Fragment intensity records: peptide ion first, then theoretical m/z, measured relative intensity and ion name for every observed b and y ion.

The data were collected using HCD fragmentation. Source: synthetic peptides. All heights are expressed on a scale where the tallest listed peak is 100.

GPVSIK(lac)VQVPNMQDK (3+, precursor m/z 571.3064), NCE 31
147.113	13	y1
155.081	18	b2
254.150	10	b3
262.140	12	y2
327.695	10	b6++
341.182	4	b4
366.671	25	y6++
377.229	3	b7++
390.198	15	y3
454.266	10	b5
521.239	9	y4
635.282	6	y5
654.382	9	b6
686.369	9	y11++
732.334	100	y6
753.451	12	b7
831.403	14	y7
881.509	12	b8
959.461	1	y8
980.578	3	b9
1058.530	4	y9
1258.646	1	y10
1371.730	2	y11

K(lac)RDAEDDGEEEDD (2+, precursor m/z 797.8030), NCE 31
134.045	16	y1
249.072	13	y2
357.224	9	b2
378.114	7	y3
544.728	44	b9++
609.249	5	b10++
672.331	5	b5
787.358	52	b6
902.385	91	b7
1088.449	100	b9
1217.492	59	b10
1346.534	59	b11

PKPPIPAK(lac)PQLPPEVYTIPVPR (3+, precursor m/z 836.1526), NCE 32
175.119	5	y1
186.124	5	y3++
226.155	18	b2
272.172	14	y2
323.208	4	b3
468.293	36	y4
499.805	3	b9++
533.345	15	b5
563.835	31	b10++
581.377	6	y5
585.830	7	y10++
620.377	3	b11++
634.356	100	y11++
682.425	4	y6
781.951	8	b14++
803.454	3	y14++
831.485	8	b15++
845.488	26	y7
901.551	15	b8
903.512	1	y15++
944.556	3	y8
1073.599	1	y9
1126.662	5	b10
1170.652	31	y10
1239.746	16	b11
1267.704	24	y11
1508.847	6	y13
1605.900	1	y14

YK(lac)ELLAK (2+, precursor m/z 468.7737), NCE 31
147.113	100	y1
218.150	51	y2
303.660	2	b4++
331.234	27	y3
364.187	35	b2
387.242	9	y6++
444.318	24	y4
493.229	33	b3
573.361	78	y5
606.313	32	b4
719.397	5	b5
773.477	57	y6
790.435	6	b6

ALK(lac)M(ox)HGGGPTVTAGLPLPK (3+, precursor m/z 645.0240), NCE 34
147.113	10	y1
185.128	10	b2
244.166	100	y2
357.250	5	y3
385.245	10	b3
398.750	2	y8++
420.705	7	b8++
454.302	65	y4
469.232	3	b9++
519.755	9	b10++
532.280	5	b4
567.386	6	y5
624.408	64	y6
669.339	6	b5
695.445	49	y7
726.360	3	b6
783.382	9	b7
796.493	73	y8
840.403	33	b8
874.972	3	y17++
895.561	15	y9
996.609	8	y10
1038.504	18	b10
1137.572	7	b11
1264.726	3	y14
1366.678	2	b14

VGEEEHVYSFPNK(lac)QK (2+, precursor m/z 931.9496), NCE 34
147.113	24	y1
157.097	5	b2
275.171	11	y2
286.140	8	b3
415.182	5	b4
475.287	19	y3
589.330	10	y4
660.341	12	y10++
681.284	94	b6
686.383	100	y5
780.352	61	b7
833.452	24	y6
920.484	26	y7
943.416	27	b8
1030.448	25	b9
1083.547	71	y8
1177.516	24	b10
1182.615	25	y9
1319.674	14	y10
1388.612	11	b12

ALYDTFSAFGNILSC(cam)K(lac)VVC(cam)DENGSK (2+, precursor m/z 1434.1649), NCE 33
147.113	63	y1
185.128	31	b2
405.209	100	y4
534.252	60	y5

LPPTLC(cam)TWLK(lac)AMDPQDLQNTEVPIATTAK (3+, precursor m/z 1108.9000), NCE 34
147.113	53	y1
211.144	7	b2
218.150	80	y2
491.282	4	y5
701.419	20	y7
800.488	5	y8
912.955	100	b15++
1027.010	10	b17++
1030.578	5	y10

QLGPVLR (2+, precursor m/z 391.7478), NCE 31
175.119	70	y1
242.150	6	b2
242.666	40	y4++
271.176	23	y5++
288.203	31	y2
299.171	3	b3
327.719	1	y6++
387.271	24	y3
484.324	21	y4
541.346	100	y5
608.377	1	b6
654.430	8	y6

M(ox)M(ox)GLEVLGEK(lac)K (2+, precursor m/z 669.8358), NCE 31
147.113	100	y1
295.078	36	b2
347.229	54	y2
352.100	36	b3
465.184	31	b4
476.271	18	y3
533.293	84	y4
594.226	23	b5
646.377	84	y5
693.295	14	b6
745.445	54	y6
874.488	46	y7
987.572	9	y8
992.443	5	b9
1044.594	61	y9
1191.629	2	y10

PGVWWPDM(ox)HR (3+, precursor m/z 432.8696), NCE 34
155.081	13	b2
156.593	6	y2++
175.119	100	y1
254.150	13	b3
312.178	60	y2
336.150	3	y5++
440.229	3	b4
459.213	3	y3
561.745	3	b9++
574.240	5	y4
671.293	13	y5

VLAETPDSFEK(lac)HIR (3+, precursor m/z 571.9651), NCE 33
175.119	19	y1
213.160	39	b2
284.197	6	b3
288.203	11	y2
313.193	65	y4++
377.714	1	y5++
413.239	1	b4
425.262	19	y3
451.248	2	y6++
494.764	18	y7++
514.287	1	b5
552.278	8	y8++
600.804	100	y9++
625.378	21	y4
651.328	30	y10++
715.849	1	y11++
751.368	10	y12++
754.421	22	y5
807.910	1	y13++
901.489	16	y6
988.521	43	y7
1103.548	27	y8
1200.601	78	y9
1301.648	9	y10
1430.691	1	y11

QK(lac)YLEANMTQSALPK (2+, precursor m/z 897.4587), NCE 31
147.113	19	y1
244.166	100	y2
329.182	43	b2
357.250	12	y3
372.716	1	y7++
428.287	3	y4
438.236	1	y8++
492.245	26	b3
515.319	10	y5
576.274	4	b9++
605.329	6	b4
640.303	5	b10++
643.377	5	y6
734.372	3	b5
744.425	14	y7
805.409	6	b6
875.466	5	y8
989.508	14	y9
1050.492	1	b8
1060.546	24	y10
1151.540	1	b9
1189.588	23	y11
1302.672	21	y12
1366.631	1	b11
1465.736	10	y13
1550.752	1	b13
1647.805	1	b14
1665.852	1	y14

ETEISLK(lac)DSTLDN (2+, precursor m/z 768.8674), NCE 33
133.061	97	y1
231.098	33	b2
248.088	100	y2
360.140	58	b3
361.172	28	y3
473.224	16	b4
560.256	15	b5
673.340	20	b6
988.483	13	b8